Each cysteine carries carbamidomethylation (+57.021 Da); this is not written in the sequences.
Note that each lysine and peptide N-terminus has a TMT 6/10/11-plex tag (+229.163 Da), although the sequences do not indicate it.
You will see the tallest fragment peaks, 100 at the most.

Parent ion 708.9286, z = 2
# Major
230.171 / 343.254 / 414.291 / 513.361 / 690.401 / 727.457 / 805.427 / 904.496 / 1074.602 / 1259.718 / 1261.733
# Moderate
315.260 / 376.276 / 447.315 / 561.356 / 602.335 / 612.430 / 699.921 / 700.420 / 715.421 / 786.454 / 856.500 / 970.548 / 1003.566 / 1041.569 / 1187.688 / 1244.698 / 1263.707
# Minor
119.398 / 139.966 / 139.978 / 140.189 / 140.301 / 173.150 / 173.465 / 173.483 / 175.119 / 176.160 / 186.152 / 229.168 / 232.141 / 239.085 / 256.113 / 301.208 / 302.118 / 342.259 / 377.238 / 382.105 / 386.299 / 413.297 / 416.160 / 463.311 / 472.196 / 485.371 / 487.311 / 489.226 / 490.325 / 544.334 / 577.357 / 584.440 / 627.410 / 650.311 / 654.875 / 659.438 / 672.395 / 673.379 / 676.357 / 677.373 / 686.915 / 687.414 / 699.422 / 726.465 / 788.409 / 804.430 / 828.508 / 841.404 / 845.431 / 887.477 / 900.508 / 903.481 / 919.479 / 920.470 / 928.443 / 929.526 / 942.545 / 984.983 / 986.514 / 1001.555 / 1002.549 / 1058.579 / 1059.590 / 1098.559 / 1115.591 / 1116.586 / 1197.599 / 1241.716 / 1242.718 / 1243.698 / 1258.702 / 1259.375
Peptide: LAVVDENAK
Confidence: 0.99
Bond coverage: 8 of 8 | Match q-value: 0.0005 | From protein: Intraflagellar transport protein 122 homolog (IFT122, H9CTG6) | Residues: 470-478 | Taxon: Chlamydomonas reinhardtii
Peaks accounted for:
230.171,whole tag
1074.602,y_8
904.496,y_6
414.291,b_2
727.457,b_5
513.361,b_3
690.401,y_4
805.427,y_5
343.254,b_1
1003.566,y_7
612.430,b_4
376.276,y_1
700.420,p-NH3²⁺
315.260,a_1
561.356,y_3
856.500,b_6
699.921,p-H2O²⁺
447.315,y_2
970.548,b_7
485.371,a_3
386.299,a_2
672.395,y_4-H2O
828.508,a_6
673.379,y_4-NH3
942.545,a_7
544.334,y_3-NH3
887.477,y_6-NH3

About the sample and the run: The sample originates from Chlamydomonas reinhardtii. Recorded for this sample: material: extracellular vesicles from culture medium. Digestion protease: trypsin. Fragmentation by HCD; spectra measured on Orbitrap Fusion.